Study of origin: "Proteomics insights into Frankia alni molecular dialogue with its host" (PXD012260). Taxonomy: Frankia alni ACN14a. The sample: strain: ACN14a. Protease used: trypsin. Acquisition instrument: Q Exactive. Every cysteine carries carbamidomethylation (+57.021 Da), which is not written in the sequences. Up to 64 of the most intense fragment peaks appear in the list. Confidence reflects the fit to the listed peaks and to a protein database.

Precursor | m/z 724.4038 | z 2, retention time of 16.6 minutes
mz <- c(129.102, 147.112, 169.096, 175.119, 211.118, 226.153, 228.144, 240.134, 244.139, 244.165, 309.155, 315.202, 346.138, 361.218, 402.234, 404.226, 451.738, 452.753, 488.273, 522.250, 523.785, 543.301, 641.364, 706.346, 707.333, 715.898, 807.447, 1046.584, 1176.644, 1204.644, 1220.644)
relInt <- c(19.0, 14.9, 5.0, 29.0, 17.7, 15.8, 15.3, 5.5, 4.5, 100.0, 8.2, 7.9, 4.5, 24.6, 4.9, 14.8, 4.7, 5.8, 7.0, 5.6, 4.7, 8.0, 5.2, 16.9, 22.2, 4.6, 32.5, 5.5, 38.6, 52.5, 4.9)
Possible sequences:
- ARPAAPTAAPAASAPK 99%
Mods: none
Calculated mass: 1446.7943 Da
Error: -0.9 ppm
Backbone bonds with an ion: 8 of 15
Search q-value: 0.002
Source protein: Dihydrolipoamide acetyltransferase component of pyruvate dehydrogenase complex (sucB, Q0RFF3)
Protein positions: 235-250
Species: Frankia alni
Order not fixed by the main ion series: A1-R2, P3-A9
Matched peaks: y_1-H2O = 129.102; y_1 = 147.112; int. PA = 169.096; b_2-NH3 = 211.118; y_2-H2O = 226.153; b_2 = 228.144; int. PAA = 240.134; y_2 = 244.165; y_3 = 315.202; y_4 = 402.234; b_9 2+ = 404.226; b_10 2+ = 452.753; b_11 2+ = 488.273; b_12 2+ = 523.785; y_7 = 641.364; prec-NH3 2+ = 715.898; b_9 = 807.447; b_12 = 1046.584; a_14 = 1176.644; b_14 = 1204.644; y_14 = 1220.644